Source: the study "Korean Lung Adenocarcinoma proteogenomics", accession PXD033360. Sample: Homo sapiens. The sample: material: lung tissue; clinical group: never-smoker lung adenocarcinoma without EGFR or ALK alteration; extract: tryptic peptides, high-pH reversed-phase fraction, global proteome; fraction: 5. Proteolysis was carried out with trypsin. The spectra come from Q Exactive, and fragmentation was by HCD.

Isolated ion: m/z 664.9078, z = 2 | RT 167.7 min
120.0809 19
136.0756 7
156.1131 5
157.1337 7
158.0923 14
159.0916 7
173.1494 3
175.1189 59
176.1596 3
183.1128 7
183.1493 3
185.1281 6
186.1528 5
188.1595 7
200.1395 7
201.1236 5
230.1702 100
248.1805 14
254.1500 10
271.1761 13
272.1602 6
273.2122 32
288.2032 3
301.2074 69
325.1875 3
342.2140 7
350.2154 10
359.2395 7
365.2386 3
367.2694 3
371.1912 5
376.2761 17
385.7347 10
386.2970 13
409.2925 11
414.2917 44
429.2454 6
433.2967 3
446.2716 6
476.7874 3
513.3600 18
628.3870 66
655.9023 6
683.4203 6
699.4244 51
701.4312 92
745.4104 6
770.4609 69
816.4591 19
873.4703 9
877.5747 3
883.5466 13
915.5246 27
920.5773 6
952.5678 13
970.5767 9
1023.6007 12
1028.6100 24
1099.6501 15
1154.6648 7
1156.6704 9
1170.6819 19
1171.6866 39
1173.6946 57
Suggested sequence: (tmt)-AIVDAALSALR (99%)
Modifications: a TMT 6/10/11-plex tag on the N-terminus | Mass error: -1.2 ppm | Intensity explained: 73% | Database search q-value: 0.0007 | From protein: Protein disulfide-isomerase A6 (PDIA6, Q15084) | Species: Homo sapiens | Observed mass: 1327.801 Da | Specificity: one end was not made by the enzyme | Residues whose order the peaks leave open: none
Peak annotations:
157.1337 → AL-CO internal
158.0923 → y1-NH3
175.1189 → y1
183.1128 → LS-H2O internal
185.1281 → AL internal
201.1236 → LS internal
230.1702 → intact tag
254.1500 → ALS-H2O internal
271.1761 → y2-NH3
272.1602 → ALS internal
273.2122 → a1
288.2032 → y2
301.2074 → b1
342.2140 → y3-NH3
359.2395 → y3
371.1912 → DAAL internal
386.2970 → a2
414.2917 → b2
429.2454 → y4-NH3
446.2716 → y4
513.3600 → b3
628.3870 → b4
655.9023 → precursor-H2O++
683.4203 → y7-H2O
699.4244 → b5
701.4312 → y7
770.4609 → b6
816.4591 → y8
883.5466 → b7
915.5246 → y9
952.5678 → b8-H2O
970.5767 → b8
1023.6007 → b9-H2O
1028.6100 → y10